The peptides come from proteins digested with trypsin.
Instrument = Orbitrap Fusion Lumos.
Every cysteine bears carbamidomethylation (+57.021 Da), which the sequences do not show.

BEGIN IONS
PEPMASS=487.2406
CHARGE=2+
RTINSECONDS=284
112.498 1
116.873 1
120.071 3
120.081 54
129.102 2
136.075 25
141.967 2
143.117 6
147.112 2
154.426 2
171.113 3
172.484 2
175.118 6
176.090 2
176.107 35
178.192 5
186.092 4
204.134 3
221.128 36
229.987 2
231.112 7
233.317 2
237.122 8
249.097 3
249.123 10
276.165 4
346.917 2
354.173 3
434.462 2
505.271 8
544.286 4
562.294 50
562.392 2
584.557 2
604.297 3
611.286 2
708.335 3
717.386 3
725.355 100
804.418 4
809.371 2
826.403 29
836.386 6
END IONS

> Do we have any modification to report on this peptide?
No modifications to list.

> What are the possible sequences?
FTYGTQTR - 0.99

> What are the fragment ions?
120.081 imm. F, 136.075 imm. Y, 175.118 y1, 221.128 a2, 231.112 b2-18, 249.123 b2, 276.165 y2, 354.173 y6-18^2, 505.271 y4, 544.286 y5-18, 562.294 y5, 708.335 y6-17, 725.355 y6, 809.371 y7-17, 826.403 y7